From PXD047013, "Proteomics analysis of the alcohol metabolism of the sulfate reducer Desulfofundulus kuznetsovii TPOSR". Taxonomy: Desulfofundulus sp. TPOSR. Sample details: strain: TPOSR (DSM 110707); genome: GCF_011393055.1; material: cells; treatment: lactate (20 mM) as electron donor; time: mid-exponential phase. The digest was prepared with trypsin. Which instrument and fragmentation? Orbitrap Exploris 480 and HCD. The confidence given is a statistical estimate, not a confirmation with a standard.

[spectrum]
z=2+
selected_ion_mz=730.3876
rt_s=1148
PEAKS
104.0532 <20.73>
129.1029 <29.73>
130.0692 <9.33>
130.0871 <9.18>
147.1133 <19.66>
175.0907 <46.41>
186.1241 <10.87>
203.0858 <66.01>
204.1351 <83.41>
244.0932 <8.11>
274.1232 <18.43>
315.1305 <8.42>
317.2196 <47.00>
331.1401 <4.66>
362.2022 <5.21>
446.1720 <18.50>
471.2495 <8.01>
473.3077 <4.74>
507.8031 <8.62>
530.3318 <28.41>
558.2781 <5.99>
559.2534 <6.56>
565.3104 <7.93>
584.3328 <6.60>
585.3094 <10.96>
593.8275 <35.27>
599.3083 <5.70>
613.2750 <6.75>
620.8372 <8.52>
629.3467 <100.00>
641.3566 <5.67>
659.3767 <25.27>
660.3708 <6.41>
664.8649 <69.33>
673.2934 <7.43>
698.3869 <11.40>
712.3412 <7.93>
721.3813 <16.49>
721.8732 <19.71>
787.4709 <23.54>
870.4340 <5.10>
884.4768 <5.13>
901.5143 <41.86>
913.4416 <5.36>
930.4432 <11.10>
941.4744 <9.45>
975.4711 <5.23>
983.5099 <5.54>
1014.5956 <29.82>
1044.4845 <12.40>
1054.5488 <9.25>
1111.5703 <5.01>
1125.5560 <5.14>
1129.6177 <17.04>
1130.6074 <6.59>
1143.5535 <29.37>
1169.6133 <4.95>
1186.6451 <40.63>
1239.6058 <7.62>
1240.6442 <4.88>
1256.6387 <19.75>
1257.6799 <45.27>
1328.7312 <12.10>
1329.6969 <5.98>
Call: MAAGDLNKEGGVLGK, moderate
Annotation:
104.0532: imm. M
129.1029: y1-H2O
130.0871: y1-NH3
147.1133: y1
175.0907: a2
186.1241: y2-H2O
203.0858: b2
204.1351: y2
244.0932: AGD internal
274.1232: b3
315.1305: AAGD internal
317.2196: y3
331.1401: b4
446.1720: b5
473.3077: y5
507.8031: y10²⁺
530.3318: y6
559.2534: b6
565.3104: y11²⁺
585.3094: y12-NH3²⁺
593.8275: y12²⁺
620.8372: y13-NH3²⁺
629.3467: y13²⁺
641.3566: y7-H2O
659.3767: y7
664.8649: y14²⁺
673.2934: b7
721.3813: precursor-H2O²⁺
721.8732: precursor-NH3²⁺
787.4709: y8
884.4768: y9-NH3
901.5143: y9
930.4432: b9
1014.5956: y10
1044.4845: b11
1125.5560: b12-H2O
1129.6177: y11
1143.5535: b12
1169.6133: y12-NH3
1186.6451: y12
1239.6058: b13-NH3
1240.6442: y13-NH3
1256.6387: b13
1257.6799: y13
1328.7312: y14